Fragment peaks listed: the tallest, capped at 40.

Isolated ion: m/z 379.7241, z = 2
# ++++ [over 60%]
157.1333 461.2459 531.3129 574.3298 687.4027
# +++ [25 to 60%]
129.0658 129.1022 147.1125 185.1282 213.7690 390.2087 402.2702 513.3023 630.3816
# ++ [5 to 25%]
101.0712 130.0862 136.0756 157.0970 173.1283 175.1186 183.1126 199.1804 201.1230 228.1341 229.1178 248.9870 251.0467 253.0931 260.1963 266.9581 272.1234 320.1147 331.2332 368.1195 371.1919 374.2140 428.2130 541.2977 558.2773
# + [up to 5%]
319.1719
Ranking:
1. AGVEAALK, 99%
Elemental formula: C33H59N9O11
Theoretical neutral mass: 757.4334 Da
Mass error: +0.3 ppm
Backbone bonds with an ion: 7 of 7
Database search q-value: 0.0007
From protein: Thylakoid-associated protein slr0729 (slr0729, P72673)
Organism: Synechocystis sp.
Order not shown by the fragments: none
Assigned peaks: 147.11 is y1, 260.20 is y2, 331.23 is y3, 402.27 is y4, 531.31 is y5, 630.38 is y6, 687.40 is y7, 129.07 is b2, 228.13 is b3, 428.21 is b5, 129.10 is y1-H2O, 130.09 is y1-NH3, 513.30 is y5-H2O, 101.07 is a2, 157.10 is int. GV, 157.13 is int. AL-CO, 185.13 is int. AL, 201.12 is int. VE-CO, 229.12 is int. VE, 272.12 is int. EAA, 371.19 is int. VEAA

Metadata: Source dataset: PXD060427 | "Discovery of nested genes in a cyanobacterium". Sample from Synechocystis sp. PCC 6803. Sample details: strain: PCC 6803 wild type; material: cells; genotype: wild type carrying rhamnose-inducible FLAG-tagged protein plasmid; medium: CD medium, high-density cultivation; time: 24 h after rhamnose induction; extract: anti-FLAG co-immunoprecipitation eluate. Proteins were subjected to digestion with trypsin. Acquired on Q Exactive HF. Fragment m/z values are singly charged equivalents where a charge could be assigned, and as recorded otherwise.